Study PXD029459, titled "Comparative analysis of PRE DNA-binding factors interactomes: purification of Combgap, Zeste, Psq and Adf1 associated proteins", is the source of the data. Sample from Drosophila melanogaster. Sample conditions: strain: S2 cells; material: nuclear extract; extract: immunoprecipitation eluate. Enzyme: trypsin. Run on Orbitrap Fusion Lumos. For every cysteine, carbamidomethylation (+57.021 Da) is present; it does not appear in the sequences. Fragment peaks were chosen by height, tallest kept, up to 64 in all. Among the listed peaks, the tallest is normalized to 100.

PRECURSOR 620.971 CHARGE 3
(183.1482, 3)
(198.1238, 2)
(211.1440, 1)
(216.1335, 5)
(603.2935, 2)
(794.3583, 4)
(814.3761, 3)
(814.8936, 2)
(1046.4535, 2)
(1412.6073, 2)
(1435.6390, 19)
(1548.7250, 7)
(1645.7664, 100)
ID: SKPLFLEDHSEDSAASK [0.90]
PTMs: none
Theoretical neutral mass: 1859.8901 Da
Explained intensity: 96%
Bonds covered: 6 of 16
Protein's organism: Drosophila melanogaster
Measured neutral mass: 1859.891 Da
Residues whose order the peaks leave open: S1-K2, F5-E7, D8-H9, S10-A15, S16-K17
Fragment matches:
(183.1482, 3) (int(PL-CO))
(198.1238, 2) (b2-H2O)
(211.1440, 1) (int(PL))
(216.1335, 5) (b2)
(603.2935, 2) (n/a)
(794.3583, 4) (y8)
(814.3761, 3) (b15++)
(814.8936, 2) (n/a)
(1046.4535, 2) (y10)
(1412.6073, 2) (n/a)
(1435.6390, 19) (y13)
(1548.7250, 7) (y14)
(1645.7664, 100) (y15)